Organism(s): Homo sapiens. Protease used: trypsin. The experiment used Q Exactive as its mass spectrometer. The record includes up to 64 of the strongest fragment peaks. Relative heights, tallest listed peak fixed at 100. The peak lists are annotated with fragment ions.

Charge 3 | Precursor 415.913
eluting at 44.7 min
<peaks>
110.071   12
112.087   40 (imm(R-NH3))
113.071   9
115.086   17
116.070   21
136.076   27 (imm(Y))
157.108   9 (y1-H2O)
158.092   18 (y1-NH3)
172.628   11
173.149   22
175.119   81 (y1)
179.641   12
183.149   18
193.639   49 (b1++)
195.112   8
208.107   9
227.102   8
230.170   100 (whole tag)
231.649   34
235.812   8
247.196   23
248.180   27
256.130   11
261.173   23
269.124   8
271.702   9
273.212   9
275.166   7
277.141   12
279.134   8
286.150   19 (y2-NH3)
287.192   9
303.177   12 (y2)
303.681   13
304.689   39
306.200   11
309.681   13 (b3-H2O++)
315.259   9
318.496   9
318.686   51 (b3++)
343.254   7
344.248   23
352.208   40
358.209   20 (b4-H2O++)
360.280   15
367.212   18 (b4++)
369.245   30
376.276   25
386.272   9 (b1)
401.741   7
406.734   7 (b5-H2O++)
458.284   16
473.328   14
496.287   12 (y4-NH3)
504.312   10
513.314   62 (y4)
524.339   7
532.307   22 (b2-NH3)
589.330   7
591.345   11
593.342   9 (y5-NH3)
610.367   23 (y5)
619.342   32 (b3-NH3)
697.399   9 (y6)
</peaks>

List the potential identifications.
1) [TMT6plex]-RYSPPIQR (firm)

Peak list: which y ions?
y1, y2, y4, y5 and y6.

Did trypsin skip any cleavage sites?
1 left uncut: after R1.

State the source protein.
Serine/arginine repetitive matrix protein 1 (SRRM1, Q8IYB3), residues 595 to 602.